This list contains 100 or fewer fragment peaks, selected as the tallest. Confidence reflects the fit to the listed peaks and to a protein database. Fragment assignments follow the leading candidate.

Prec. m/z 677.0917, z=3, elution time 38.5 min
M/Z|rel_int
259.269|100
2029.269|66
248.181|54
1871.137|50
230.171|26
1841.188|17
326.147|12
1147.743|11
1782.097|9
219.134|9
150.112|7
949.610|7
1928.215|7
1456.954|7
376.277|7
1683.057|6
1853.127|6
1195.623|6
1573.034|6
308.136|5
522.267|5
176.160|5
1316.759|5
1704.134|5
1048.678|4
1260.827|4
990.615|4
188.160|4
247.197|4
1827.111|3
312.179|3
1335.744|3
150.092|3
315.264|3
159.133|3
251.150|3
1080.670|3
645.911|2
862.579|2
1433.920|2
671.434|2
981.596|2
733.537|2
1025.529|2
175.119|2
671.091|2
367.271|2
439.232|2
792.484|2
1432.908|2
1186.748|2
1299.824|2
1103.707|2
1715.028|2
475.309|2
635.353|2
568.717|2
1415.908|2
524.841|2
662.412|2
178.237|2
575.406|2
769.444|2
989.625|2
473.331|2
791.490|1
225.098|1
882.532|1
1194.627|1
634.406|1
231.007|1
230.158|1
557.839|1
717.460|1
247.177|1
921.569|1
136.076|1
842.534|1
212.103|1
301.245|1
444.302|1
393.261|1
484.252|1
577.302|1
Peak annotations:
mz,ion
376.277,y1 +K(+229.16)
733.537,y2 +K(+229.16)
367.271,y2²⁺
862.579,y3 +E
949.610,y4 +S
475.309,y4²⁺
1048.678,y5 +V
524.841,y5²⁺
1147.743,y6 +V
1260.827,y7 +I
769.444,b5
882.532,b6 +I
981.596,b7 +V
1080.670,b8 +V
1456.954,y9-H2O
671.091,prec-H2O³⁺
2029.269,prec
230.171,intact tag
Peptide call: (+229.16)-TSHITIVVSEK(+229.16)K(+229.16) (prob. 90%)
Modified residues: a TMT 6/10/11-plex tag on the N-terminus, a TMT 6/10/11-plex tag on K11 and a TMT 6/10/11-plex tag on K12
Mass error: -0.9 ppm
Intensity explained: 27%
Protein match: Large ribosomal subunit protein uL22 (rplV, P42060)
Protein positions: 100-111
Taxon: Bacillus subtilis
Measured neutral mass: 2028.253 Da
Residues the ladder does not order: T1-T5

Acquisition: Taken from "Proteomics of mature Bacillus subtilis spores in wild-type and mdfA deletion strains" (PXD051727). The sample originates from Bacillus subtilis PY79. Digestion of the proteins employed trypsin. The experiment used Orbitrap Fusion as its mass spectrometer.